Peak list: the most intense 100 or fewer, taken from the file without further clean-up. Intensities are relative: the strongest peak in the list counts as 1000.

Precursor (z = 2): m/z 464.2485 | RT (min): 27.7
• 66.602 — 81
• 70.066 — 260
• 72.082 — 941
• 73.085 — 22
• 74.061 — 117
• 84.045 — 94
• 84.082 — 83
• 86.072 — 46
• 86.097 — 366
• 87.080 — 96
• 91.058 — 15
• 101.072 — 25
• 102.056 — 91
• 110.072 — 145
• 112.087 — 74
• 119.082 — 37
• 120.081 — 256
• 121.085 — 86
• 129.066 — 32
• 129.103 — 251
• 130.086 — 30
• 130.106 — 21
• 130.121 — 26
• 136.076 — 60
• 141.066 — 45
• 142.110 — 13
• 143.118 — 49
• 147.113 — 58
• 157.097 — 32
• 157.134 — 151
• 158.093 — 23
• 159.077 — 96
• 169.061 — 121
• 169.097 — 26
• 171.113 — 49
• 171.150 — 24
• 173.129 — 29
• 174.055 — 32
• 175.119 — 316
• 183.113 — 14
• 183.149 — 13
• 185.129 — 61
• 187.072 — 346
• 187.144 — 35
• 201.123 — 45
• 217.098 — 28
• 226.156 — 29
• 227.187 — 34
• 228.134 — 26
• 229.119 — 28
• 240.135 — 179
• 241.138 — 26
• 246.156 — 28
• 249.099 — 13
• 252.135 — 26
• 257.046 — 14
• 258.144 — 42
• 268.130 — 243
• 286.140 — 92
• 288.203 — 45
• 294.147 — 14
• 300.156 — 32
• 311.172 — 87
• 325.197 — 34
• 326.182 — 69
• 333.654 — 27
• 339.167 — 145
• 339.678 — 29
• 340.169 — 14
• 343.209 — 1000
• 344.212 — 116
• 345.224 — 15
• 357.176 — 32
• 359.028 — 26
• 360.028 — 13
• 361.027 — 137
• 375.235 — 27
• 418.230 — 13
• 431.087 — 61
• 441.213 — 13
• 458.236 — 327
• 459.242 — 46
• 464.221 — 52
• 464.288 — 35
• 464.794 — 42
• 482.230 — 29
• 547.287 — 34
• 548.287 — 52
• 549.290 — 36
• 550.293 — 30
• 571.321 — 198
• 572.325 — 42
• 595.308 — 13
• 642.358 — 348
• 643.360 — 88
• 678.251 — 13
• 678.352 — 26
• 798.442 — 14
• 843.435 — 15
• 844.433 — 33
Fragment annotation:
ion	m/z
y(1)	175.119
y(2)	246.156
y(3)	343.209
y(4)	458.236
y(5)	571.321
y(6)	642.358
y(8)	798.442
b(2)	187.072
b(3)	286.140
b(4)	357.176
y(1)-NH3	158.093
y(3)-H2O	325.197
y(3)-NH3	326.182
y(4)-NH3	441.213
b(2)-H2O	169.061
b(3)-H2O	268.130
b(4)-H2O	339.167
a(1)	102.056
a(2)	159.077
a(3)	258.144
int. GV-CO	129.103
int. VA-CO	143.118
int. GV	157.097
int. AI-CO	157.134
int. PA	169.097
int. VA	171.113
int. AI	185.129
int. ID-CO	201.123
int. GVA	228.134
int. ID	229.119
int. AID	300.156
P immonium	70.066
V immonium	72.082
E-H2O immonium	84.045
L/I immonium	86.097
R-NH3 immonium	112.087
V immonium isotope	73.085
int. GV-CO isotope	130.106
b(4)-H2O isotope	340.169
y(3) isotope	344.212
y(4) isotope	459.242
y(5) isotope	572.325
y(6) isotope	643.360
Putative IDs: {"EGVAIDPAR": "99%"}
Elemental formula: C39H66N12O14
Explained intensity: 71%
Bonds covered: 8 of 8
Precursor neutral mass: 926.482 Da

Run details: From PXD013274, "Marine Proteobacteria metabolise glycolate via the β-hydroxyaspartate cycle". The sample originates from Paracoccus denitrificans PD1222. Sample details: strain: PD1222; material: cells; time: mid-exponential phase; extract: SDS lysate, tryptic peptides (SP3). Peptides were produced with trypsin as the protease. What were the spectra measured on? Q Exactive.